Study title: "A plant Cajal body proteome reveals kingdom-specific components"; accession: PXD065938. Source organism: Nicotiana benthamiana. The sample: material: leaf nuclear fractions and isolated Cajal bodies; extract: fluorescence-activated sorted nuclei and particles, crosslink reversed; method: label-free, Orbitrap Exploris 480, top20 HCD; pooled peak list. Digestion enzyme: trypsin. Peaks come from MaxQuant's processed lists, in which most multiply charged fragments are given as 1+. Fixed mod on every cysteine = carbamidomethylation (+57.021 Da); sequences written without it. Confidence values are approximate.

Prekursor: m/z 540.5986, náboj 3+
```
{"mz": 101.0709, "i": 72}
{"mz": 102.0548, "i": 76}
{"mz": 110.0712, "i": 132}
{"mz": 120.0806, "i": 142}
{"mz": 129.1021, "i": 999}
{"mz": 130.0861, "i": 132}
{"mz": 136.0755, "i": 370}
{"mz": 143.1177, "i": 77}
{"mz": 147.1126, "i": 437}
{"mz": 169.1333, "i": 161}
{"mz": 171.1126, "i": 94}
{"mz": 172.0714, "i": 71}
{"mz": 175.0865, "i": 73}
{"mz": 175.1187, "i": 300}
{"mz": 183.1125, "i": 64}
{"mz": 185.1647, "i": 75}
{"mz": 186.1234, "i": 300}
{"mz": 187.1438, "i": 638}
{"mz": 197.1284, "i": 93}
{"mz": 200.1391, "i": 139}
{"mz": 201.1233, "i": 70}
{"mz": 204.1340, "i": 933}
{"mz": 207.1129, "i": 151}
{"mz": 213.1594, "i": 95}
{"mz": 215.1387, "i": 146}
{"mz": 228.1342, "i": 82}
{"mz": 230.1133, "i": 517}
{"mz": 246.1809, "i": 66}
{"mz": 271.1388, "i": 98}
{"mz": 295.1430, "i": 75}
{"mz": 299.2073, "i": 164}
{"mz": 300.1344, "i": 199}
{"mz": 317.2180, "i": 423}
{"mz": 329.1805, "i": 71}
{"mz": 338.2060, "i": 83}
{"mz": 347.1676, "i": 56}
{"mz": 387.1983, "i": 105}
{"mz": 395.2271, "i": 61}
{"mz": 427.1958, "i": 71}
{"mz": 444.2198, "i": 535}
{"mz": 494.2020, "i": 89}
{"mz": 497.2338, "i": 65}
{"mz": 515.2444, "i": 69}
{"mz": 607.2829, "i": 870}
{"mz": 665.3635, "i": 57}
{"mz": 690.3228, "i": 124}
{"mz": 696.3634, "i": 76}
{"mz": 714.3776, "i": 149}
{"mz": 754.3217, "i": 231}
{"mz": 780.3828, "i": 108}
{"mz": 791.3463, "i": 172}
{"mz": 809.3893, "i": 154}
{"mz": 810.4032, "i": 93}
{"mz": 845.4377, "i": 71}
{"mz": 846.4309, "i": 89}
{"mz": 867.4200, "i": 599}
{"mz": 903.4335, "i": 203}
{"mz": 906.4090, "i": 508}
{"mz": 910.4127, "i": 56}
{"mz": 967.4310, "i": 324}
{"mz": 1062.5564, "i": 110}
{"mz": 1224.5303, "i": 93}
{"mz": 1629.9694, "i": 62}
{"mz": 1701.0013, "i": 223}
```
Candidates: {"AKPVSSGSPW[Oxidation]YGPDR": "likely, 70%", "AKPVSSGSP[Oxidation]WYGPDR": "unlikely, 5%"}
Assignments for the first candidate: [(136.0755, "imm Y"), (175.1187, "y_1"), (183.1125, "b_2-17"), (200.1391, "b_2"), (295.1430, "y_5-18^2+"), (387.1983, "y_3"), (427.1958, "y_4-17"), (444.2198, "y_4"), (515.2444, "int PVSSGS"), (607.2829, "y_5"), (696.3634, "b_8-18"), (714.3776, "b_8"), (791.3463, "y_6-18"), (906.4090, "y_7"), (1224.5303, "y_11")]